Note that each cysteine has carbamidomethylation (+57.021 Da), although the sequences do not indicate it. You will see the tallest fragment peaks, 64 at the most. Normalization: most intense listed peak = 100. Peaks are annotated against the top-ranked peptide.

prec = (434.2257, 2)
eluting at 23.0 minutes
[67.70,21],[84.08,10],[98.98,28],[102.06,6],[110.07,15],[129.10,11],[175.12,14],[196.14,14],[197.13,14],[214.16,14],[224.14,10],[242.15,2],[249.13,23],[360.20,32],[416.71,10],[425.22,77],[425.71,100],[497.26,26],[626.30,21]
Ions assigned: 175.12 y1 +R; 360.20 y3 +GQ; 497.26 y4 +H; 249.13 y4(2+); 626.30 y5 +E; 242.15 b2 +QL; 224.14 b2-H2O; 214.16 a2; 425.22 prec-H2O(2+); 425.71 prec-NH3(2+); 102.06 imm E; 110.07 imm H
Sequence: QLEHGQR - 0.98
Modifications: none; Elemental formula: C35H58N14O12; Calculated mass: 866.4359 Da; Precursor mass error: +1.1 ppm; Matched intensity: 76%; Cleavages seen: 4 of 6; Source protein: ATP synthase subunit alpha (atpA, Q88BX2); Location: 421-427; Organism: Pseudomonas putida; Precursor neutral mass: 866.437 Da; Residues the ladder does not order: Q1-L2, G5-Q6

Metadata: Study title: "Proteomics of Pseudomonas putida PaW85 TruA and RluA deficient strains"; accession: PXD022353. Derived from Pseudomonas putida KT2440. Experimental condition: strain: PaW85 (KT2440 isogenic); material: whole cells; genotype: truA deletion; medium: M9 glucose + casamino acids; time: mid-log phase. The peptides result from digestion with trypsin. For these measurements the instrument was LTQ Orbitrap XL.